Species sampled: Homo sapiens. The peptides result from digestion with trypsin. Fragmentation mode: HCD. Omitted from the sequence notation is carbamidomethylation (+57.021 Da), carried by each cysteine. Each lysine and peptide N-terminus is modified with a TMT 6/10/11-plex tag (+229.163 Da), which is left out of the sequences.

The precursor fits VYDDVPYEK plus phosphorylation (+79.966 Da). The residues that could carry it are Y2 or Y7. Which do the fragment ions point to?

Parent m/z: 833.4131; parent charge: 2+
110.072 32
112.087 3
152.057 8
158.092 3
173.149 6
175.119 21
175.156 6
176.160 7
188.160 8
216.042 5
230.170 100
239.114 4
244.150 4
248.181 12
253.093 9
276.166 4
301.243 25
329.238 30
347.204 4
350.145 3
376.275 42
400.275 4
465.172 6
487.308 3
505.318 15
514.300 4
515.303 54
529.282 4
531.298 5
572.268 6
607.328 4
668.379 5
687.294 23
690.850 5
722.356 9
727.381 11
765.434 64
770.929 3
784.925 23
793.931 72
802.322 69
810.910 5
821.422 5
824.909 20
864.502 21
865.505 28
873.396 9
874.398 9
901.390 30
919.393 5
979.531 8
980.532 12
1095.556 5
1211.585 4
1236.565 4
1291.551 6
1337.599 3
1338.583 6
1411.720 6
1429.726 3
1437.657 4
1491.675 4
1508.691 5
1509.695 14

The signal assigned to y4 at 765.434, b4 at 802.322 and b5 at 901.390 is compatible with Y2 and not with Y7. The modification is assigned to Y2: VY[Phospho]DDVPYEK.

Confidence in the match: 99%
Fragment annotation: 216.04 [Imm-Y(ph)], 230.17 [tag ion], 301.24 [a1], 329.24 [b1], 376.28 [y1], 487.31 [y2-18], 505.32 [y2], 572.27 [b2], 668.38 [y3], 687.29 [b3], 765.43 [y4], 802.32 [b4], 864.50 [y5], 873.40 [a5], 874.40 [a5 isotope], 901.39 [b5], 979.53 [y6]